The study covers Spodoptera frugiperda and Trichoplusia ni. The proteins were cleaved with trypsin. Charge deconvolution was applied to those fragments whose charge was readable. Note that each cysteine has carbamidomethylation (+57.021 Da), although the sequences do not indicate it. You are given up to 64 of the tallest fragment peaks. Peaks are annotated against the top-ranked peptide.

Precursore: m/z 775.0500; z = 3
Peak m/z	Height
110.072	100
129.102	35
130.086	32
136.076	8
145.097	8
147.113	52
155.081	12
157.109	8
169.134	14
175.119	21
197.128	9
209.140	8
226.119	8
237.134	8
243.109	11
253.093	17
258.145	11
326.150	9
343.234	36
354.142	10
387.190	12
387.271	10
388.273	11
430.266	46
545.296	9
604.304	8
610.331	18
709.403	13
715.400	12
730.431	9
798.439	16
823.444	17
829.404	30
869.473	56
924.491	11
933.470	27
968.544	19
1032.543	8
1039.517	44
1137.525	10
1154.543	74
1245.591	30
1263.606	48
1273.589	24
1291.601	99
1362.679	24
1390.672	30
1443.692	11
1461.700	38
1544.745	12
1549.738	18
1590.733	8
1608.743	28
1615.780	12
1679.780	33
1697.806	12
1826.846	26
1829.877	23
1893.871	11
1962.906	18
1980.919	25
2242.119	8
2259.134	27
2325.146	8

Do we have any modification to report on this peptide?
Yes. Modification entry: deamidation on N9 and oxidation on M14.

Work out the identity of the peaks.
147.113 = y1, 343.234 = y3, 430.266 = y4, 545.296 = y5, 715.400 = y7, 933.470 = y9, 1032.543 = y10, 610.331 = b5, 709.403 = b6, 823.444 = b7, 924.491 = b8, 1039.517 = b9, 1154.543 = b10, 1291.601 = b11, 1390.672 = b12, 1461.700 = b13, 1608.743 = b14, 1679.780 = b15, 1893.871 = b17, 1980.919 = b18, 129.102 = y1-H2O, 130.086 = y1-NH3, 798.439 = y8-CH4SO, 869.473 = y9-CH4SO, 968.544 = y10-CH4SO, 237.134 = b2-NH3, 175.119 = b3-H2O++, 1137.525 = b10-NH3, 1273.589 = b11-H2O, 1443.692 = b13-H2O, 1544.745 = b14-CH4SO, 1590.733 = b14-H2O, 1615.780 = b15-CH4SO, 1829.877 = b17-CH4SO, 1962.906 = b18-H2O, 1263.606 = a11, 1362.679 = a12, 169.134 = internal PV-CO, 197.128 = internal PV, 253.093 = internal DH, 110.072 = imm(H)

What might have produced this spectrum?
1. RPLNEVNTN[Deamidated]DHVAM[Oxidation]AVDSPVK: 99%

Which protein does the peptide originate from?
polo kinase (SFRICE_015382, A0A2H1VSK7, Spodoptera frugiperda), residues 351 to 371 (not unique: other genes encoding it, 1).

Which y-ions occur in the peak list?
y1, y3, y4, y5, y7, y9 and y10.